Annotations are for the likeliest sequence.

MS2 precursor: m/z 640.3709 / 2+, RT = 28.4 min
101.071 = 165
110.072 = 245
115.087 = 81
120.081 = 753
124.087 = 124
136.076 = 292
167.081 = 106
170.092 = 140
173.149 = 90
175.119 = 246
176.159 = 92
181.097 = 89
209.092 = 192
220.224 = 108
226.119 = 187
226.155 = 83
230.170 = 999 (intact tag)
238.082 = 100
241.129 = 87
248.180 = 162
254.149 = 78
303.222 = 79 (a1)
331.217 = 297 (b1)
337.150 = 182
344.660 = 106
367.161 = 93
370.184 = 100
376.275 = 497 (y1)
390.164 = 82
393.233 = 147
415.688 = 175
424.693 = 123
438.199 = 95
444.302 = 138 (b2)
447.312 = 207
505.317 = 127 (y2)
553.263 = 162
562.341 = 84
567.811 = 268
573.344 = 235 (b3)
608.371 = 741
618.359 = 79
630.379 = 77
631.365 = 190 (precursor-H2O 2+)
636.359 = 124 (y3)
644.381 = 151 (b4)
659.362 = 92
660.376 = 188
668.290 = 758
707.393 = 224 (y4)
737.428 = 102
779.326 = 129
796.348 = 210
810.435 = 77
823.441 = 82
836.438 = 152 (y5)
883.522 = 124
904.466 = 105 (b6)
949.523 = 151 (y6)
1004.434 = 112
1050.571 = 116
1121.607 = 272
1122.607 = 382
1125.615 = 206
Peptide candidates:
  (tmt)-TLEAMEK(tmt) [99%]
Modified residues: a TMT 6/10/11-plex tag on the N-terminus and a TMT 6/10/11-plex tag on K7 | Chemical formula: C50[13C]8H100N10[15N]2O17S | Calculated monoisotopic mass: 1278.7259 Da | Explained intensity: 28% | Bond coverage: 6 of 6 | Observed mass: 1278.727 Da | Specificity: one end was not made by the enzyme | Order not fixed by the main ion series: none

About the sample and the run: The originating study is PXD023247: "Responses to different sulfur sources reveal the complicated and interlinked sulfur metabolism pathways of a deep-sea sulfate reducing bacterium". Species of origin: Oceanidesulfovibrio marinus. Experimental condition: run type: fraction series; strain: CS1; material: cells. The enzyme used for digestion was trypsin. The instrument was Q Exactive Plus, and the fragmentation method was HCD.